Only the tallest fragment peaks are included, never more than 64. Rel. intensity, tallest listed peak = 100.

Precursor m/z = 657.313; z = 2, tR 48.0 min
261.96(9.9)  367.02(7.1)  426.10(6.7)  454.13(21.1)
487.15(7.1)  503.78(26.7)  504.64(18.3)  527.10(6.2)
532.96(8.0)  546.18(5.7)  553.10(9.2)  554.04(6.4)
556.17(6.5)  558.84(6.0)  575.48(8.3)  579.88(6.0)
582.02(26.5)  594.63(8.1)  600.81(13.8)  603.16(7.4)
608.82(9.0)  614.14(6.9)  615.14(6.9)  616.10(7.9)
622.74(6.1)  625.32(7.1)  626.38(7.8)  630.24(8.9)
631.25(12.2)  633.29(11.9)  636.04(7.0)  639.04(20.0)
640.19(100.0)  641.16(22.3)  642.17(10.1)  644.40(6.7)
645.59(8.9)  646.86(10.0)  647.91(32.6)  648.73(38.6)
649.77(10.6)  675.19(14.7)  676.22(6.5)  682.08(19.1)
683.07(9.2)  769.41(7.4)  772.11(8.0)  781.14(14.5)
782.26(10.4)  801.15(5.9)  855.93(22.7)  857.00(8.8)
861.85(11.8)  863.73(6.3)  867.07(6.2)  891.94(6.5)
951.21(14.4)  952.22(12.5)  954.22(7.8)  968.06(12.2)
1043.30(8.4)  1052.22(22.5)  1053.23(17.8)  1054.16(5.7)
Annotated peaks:
367.02,y3 +YGK
553.10,y4 +W
682.08,y5 +E
781.14,y6 +V
951.21,y8 +GL
1052.22,y9 +T
261.96,b2 +NM[Oxidation]
532.96,b5 +TGL
614.14,b6-18
647.91,parent-18^2+
683.07,y5 13C
1053.23,y9 13C
Interpretation: NM[Oxidation]TGLVEWYGK (99%)
Formula: C59H88N14O18S
Bond coverage: 6 of 10
Precursor neutral mass: 1312.611 Da

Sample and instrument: The enzyme used for digestion was trypsin. For these spectra the fragmentation method was CID. Fragment tolerance: 0.5 m/z.